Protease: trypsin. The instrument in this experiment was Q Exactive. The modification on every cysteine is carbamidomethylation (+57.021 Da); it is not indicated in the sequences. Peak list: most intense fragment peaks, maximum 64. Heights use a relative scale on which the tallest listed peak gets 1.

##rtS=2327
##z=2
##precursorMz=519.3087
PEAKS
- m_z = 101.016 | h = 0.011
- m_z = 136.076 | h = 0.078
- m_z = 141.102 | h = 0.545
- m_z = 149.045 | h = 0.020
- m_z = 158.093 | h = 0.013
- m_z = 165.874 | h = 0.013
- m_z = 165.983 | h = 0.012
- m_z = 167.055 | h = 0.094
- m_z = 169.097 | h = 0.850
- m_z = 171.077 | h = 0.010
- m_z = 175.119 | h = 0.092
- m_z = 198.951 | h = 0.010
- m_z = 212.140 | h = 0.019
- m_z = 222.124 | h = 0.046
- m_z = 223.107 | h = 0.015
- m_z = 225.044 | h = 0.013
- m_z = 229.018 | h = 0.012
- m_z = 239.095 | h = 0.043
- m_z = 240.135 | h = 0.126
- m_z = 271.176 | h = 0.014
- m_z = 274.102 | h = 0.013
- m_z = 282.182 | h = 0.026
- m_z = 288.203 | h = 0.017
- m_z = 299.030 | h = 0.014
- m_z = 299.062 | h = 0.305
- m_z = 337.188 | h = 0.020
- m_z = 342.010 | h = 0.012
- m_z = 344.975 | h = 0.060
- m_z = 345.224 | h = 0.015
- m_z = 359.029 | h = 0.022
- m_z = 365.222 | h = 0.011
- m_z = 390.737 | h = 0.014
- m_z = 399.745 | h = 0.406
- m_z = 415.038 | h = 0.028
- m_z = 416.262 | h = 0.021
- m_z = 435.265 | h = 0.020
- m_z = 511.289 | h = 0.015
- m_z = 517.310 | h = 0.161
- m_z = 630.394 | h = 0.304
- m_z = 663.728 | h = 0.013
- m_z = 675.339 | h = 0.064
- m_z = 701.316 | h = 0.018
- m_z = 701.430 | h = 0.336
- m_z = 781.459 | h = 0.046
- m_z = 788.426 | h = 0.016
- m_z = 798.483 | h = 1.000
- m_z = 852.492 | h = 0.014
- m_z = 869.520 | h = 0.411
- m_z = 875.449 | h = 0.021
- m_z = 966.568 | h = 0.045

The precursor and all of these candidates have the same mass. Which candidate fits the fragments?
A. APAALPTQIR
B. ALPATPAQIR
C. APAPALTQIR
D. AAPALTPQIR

Option C. Matched ions (b and y): 11 for A, 5 for B, 14 for C and 7 for D.

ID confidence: very high, 99%
Fragment ions:
y7+ 798.483
b2+ 169.097
a2+ 141.102
y8+ 869.520
y7++ 399.745
y6+ 701.430
y5+ 630.394
y4+ 517.310
b3+ 240.135
y1+ 175.119
y7-NH3+ 781.459
b3-H2O+ 222.124
y9+ 966.568
internal-PAL 282.182
y3+ 416.262
y8++ 435.265
b4+ 337.188
a3+ 212.140
y2+ 288.203
internal-PALTQ 511.289
y7-H2O++ 390.737
y2-NH3+ 271.176
y8-NH3+ 852.492
y1-NH3+ 158.093